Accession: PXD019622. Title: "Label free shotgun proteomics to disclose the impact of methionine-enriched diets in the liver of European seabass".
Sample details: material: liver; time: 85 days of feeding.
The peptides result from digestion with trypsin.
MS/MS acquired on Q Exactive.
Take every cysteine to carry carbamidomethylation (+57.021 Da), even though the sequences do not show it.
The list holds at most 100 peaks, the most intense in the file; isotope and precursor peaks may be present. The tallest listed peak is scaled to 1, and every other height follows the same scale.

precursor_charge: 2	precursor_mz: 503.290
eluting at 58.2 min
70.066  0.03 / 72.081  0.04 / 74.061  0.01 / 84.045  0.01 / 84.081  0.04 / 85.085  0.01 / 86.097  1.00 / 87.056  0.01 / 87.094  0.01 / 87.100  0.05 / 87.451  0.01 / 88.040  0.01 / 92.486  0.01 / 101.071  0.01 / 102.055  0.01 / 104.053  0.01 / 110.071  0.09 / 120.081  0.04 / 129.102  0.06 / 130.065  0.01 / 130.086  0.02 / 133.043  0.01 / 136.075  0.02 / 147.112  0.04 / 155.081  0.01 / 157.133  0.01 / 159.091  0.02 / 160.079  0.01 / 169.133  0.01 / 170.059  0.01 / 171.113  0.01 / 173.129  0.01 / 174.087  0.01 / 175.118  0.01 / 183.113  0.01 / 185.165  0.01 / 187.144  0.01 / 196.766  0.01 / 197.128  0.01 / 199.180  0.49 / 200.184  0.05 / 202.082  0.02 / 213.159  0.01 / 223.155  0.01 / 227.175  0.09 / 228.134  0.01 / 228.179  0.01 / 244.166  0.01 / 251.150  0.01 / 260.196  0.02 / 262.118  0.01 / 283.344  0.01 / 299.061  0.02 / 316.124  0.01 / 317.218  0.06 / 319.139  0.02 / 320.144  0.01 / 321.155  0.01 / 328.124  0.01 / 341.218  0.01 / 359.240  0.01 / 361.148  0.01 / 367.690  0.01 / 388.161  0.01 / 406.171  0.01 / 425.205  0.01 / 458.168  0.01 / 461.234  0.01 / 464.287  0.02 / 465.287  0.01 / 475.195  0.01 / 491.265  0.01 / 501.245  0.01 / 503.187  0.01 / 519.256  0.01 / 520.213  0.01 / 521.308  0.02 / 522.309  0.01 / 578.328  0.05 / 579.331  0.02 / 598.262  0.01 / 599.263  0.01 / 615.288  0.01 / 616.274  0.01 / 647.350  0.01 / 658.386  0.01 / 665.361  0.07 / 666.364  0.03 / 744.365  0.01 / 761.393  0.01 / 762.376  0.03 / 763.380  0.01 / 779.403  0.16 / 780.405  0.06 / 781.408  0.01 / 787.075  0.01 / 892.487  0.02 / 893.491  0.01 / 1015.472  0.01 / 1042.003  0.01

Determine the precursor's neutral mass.
Evaluating 2 × (m/z − 1.00728) gives 1004.565 Da.

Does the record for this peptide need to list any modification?
No modification to report.

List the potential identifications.
IINSGGFGLK
Conf.: 0.99

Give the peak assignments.
imm. K-NH3 (84.081); imm. K-NH3 M+1 (85.085); imm. L/I (86.097); imm. N (87.056); imm. L/I M+1 (87.100); imm. F (120.081); y1-H2O (129.102); y1-NH3 (130.086); y1 (147.112); int GL (171.113); int NS-CO (174.087); a2 (199.180); a2 M+1 (200.184); int NS (202.082); b2 (227.175); int IN (228.134); b2 M+1 (228.179); y2 (260.196); int GGF (262.118); int NSGG (316.124); y3 (317.218); int GGFG (319.139); int GGFG M+1 (320.144); b3 (341.218); y4 (464.287); y4 M+1 (465.287); y5 (521.308); y5 M+1 (522.309); y6 (578.328); y6 M+1 (579.331); y7-H2O (647.350); y7 (665.361); y7 M+1 (666.364); y8-H2O (761.393); y8-NH3 (762.376); y8-NH3 M+1 (763.380); y8 (779.403); y8 M+1 (780.405); y8 M+2 (781.408); y9 (892.487); y9 M+1 (893.491)

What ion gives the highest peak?
The ion observed at m/z 86.097 is imm. L/I. It represents the immonium ion of leucine or isoleucine.

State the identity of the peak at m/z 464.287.
Ion: y4. m/z: 464.287. Corresponds to the last 4 residues (FGLK), charge 1+.

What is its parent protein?
Mitochondrial 2-oxodicarboxylate carrier (slc25a21, A0A8P4FWY8), residues 168 to 177.

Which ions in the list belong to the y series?
y1, y2, y3, y4, y5, y6, y7, y8 and y9.